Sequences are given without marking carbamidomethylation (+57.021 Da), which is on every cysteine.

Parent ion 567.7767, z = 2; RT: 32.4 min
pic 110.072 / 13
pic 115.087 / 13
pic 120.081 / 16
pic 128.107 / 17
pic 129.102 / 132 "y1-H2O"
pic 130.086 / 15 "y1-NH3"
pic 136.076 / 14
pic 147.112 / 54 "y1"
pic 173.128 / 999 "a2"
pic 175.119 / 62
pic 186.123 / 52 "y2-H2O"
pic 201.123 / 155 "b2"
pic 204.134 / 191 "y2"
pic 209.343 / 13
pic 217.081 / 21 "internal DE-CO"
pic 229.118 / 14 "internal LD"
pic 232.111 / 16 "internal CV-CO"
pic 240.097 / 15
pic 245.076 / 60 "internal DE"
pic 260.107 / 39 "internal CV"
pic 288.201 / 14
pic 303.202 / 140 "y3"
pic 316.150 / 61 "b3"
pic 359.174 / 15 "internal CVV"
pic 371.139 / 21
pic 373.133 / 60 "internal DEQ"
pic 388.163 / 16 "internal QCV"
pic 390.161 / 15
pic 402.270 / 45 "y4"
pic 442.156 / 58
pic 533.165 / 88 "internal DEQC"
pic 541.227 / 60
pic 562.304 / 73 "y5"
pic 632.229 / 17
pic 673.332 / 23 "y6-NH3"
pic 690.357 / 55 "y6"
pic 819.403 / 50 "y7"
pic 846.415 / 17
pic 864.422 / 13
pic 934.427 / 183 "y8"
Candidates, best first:
  SLDEQCVVGK	99%
PTMs: only the fixed ones | Formula: C46H79N13O18S | Monoisotopic mass: 1133.5387 Da | Matched intensity: 87% | Protein: Phospholipid scramblase 1 (PLSCR1, O15162) | Position in protein: 249-258 | Observed mass: 1133.539 Da | Order not shown by the fragments: S1-L2

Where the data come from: Sampled organism(s): Homo sapiens. Biopsies homogenised in RIPA with inhibitors; pools of five per outcome separated by SDS-PAGE, lanes cut into horizontal slices, in-gel reduction, alkylation and trypsin digestion; nano-UHPLC-MS/MS on Q Exactive HF, label-free. Proteins were subjected to digestion with trypsin. The instrument in this experiment was Q Exactive HF.